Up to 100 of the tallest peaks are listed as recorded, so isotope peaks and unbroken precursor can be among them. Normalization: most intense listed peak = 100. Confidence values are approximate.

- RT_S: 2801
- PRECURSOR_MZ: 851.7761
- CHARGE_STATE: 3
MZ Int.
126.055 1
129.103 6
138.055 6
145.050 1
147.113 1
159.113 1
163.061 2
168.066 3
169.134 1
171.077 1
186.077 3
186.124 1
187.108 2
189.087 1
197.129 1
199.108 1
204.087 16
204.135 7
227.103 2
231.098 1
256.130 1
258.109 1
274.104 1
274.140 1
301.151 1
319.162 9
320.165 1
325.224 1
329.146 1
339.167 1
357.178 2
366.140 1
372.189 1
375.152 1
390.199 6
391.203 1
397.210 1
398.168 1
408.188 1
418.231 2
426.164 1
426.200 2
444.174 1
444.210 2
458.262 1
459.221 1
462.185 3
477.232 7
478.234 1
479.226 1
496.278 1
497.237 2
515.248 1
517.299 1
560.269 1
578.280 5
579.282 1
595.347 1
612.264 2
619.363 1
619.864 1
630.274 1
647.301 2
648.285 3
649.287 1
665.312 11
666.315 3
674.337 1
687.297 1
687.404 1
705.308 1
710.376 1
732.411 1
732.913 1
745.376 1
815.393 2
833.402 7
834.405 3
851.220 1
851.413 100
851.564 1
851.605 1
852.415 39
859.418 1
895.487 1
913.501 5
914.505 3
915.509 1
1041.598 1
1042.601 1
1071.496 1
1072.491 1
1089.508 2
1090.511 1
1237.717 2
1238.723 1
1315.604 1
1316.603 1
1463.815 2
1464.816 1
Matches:
  KTEVSEANTEPEPVKPEGLVVN[Deamidated]GK via the M+1 peak | 0.90
PTMs: deamidation on N22
Molecular formula: C110H182N28O41
Theoretical neutral mass: 2551.3017 Da
Matched intensity: 20%
Bonds covered: 14 of 23
Protein's organism: Mus musculus
Observed mass: 2552.306 Da (M+1 peak)
Fragment assignments: y1-H2O = 129.103, y1 = 147.113, y2-H2O = 186.124, y2-NH3 = 187.108, y2 = 204.135, y3-H2O = 301.151, y3 = 319.162, y3 M+1 = 320.165, internal PVK = 325.224, internal PEGL = 397.210, y4 = 418.231, b4 = 458.262, internal PEGLV = 496.278, y5 = 517.299, internal PEGLVV = 595.347, y12++ = 619.363, y12++ M+1 = 619.864, b6 = 674.337, y7 = 687.404, y14++ = 732.411, y14++ M+1 = 732.913, b7 = 745.376, b8 = 859.418, y9-H2O = 895.487, y9 = 913.501, y9 M+1 = 914.505, y9 M+2 = 915.509, y10 = 1041.598, y10 M+1 = 1042.601, b10-H2O = 1071.496, b10-H2O M+1 = 1072.491, b10 = 1089.508, b10 M+1 = 1090.511, y12 = 1237.717, y12 M+1 = 1238.723, b12 = 1315.604, b12 M+1 = 1316.603, y14 = 1463.815, y14 M+1 = 1464.816

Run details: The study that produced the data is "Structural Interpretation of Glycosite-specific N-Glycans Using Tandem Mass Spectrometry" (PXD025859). Sample details: organism: Mus musculus; material: brain; treatment: hexosaminidase. Digestion: trypsin. MS2 spectra: HCD, acquired on Orbitrap Fusion Lumos.